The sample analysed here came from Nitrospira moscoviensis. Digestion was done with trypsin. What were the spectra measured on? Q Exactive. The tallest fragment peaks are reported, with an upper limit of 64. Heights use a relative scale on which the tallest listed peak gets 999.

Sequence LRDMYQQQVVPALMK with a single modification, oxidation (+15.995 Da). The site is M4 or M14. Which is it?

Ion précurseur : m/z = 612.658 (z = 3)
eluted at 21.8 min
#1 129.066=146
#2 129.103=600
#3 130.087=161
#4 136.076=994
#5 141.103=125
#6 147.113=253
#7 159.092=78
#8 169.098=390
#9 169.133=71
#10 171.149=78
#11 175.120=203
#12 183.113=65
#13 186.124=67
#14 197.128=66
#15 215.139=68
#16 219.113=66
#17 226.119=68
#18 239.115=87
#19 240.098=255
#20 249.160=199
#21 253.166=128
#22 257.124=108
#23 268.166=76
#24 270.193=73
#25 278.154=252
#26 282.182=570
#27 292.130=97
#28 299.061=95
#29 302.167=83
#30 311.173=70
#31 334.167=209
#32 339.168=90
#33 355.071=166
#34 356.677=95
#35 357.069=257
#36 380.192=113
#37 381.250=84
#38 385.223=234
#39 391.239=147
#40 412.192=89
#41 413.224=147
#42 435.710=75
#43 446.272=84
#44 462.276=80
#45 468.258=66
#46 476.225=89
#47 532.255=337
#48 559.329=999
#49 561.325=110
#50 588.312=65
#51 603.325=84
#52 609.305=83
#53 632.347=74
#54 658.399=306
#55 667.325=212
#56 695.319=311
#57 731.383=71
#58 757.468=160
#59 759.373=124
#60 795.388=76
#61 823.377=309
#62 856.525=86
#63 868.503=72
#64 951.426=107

The signal assigned to y5 at 559.329, b5 at 695.319 and b6 at 823.377 is compatible with M4 and not with M14. Modification site M4, peptide LRDM[+15.9949]YQQQVVPALMK.

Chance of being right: 99%
Fragment ions: 129.103 y1-18 | 130.087 y1-17 | 136.076 imm Y | 141.103 int PA-28 | 147.113 y1 | 169.098 int PA | 169.133 int VP-28 | 197.128 int VP | 253.166 b2-17 | 257.124 int QQ | 268.166 int VPA | 270.193 b2 | 278.154 y2 | 282.182 int PAL | 292.130 int YQ | 381.250 int VPAL | 385.223 b3 | 391.239 y3 | 412.192 b6^2+ | 413.224 int PALM | 462.276 y4 | 468.258 b4-64 | 476.225 b7^2+ | 532.255 b4 | 559.329 y5 | 658.399 y6 | 667.325 a5 | 695.319 b5 | 757.468 y7 | 795.388 a6 | 823.377 b6 | 868.503 y8-17 | 951.426 b7